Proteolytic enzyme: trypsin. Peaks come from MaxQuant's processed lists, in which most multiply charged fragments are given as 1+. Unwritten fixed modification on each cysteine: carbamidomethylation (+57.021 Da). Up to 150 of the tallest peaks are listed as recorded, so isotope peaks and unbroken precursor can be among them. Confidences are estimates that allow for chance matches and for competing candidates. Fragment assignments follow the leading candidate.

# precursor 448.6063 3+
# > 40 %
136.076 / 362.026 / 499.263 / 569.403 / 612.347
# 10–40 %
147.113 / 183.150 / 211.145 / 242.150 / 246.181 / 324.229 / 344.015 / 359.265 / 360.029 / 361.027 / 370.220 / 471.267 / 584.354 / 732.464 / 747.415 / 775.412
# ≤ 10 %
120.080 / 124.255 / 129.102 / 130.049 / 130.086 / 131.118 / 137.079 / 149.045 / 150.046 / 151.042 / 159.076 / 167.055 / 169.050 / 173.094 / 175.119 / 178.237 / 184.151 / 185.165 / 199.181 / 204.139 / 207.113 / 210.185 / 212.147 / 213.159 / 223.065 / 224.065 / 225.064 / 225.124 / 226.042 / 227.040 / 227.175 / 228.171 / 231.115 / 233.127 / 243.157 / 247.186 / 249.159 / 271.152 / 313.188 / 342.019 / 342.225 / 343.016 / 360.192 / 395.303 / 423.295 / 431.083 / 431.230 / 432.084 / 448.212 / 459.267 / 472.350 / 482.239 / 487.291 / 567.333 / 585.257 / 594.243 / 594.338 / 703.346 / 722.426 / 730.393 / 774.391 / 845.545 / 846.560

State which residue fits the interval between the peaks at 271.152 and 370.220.
Subtraction gives 99.068, which matches the residue mass of valine (V) (99.068).

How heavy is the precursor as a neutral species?
Neutral mass: 1342.797 Da; formula: (m/z − 1.00728) × 3.

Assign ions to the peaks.
147.113 -> y1 +K, 246.181 -> y2 +V, 359.265 -> y3 +I, 472.350 -> y4 +I, 569.403 -> y5 +P, 732.464 -> y6 +Y, 845.545 -> y7 +L, 271.152 -> b2 +RN, 370.220 -> b3 +V, 499.263 -> b4 +E, 612.347 -> b5 +L, 775.412 -> b6 +Y, 129.102 -> y1-H2O, 130.086 -> y1-NH3, 228.171 -> y2-H2O, 482.239 -> b4-NH3, 594.338 -> b5-H2O, 243.157 -> a2, 342.225 -> a3, 471.267 -> a4, 584.354 -> a5, 747.415 -> a6, 183.150 -> internal PI-CO, 185.165 -> internal IV-CO, 199.181 -> internal II-CO, 211.145 -> internal PI, 213.159 -> internal IV, 227.175 -> internal II, 324.229 -> internal PII, 423.295 -> internal PIIV, 487.291 -> internal LYPI, 136.076 -> imm. Y, 137.079 -> imm. Y 13C, 184.151 -> internal PI-CO 13C, 212.147 -> internal PI 13C, 247.186 -> y2 13C

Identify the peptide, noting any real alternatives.
RNVELYPIIVK
Estimated confidence: 99%
Other contenders: none in contention

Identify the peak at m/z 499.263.
The identity of the m/z 499.263 peak is b4: the first 4 residues (RNVE), charge 1+.

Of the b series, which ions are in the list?
b2, b3, b4, b5 and b6.

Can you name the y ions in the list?
y1, y2, y3, y4, y5, y6 and y7.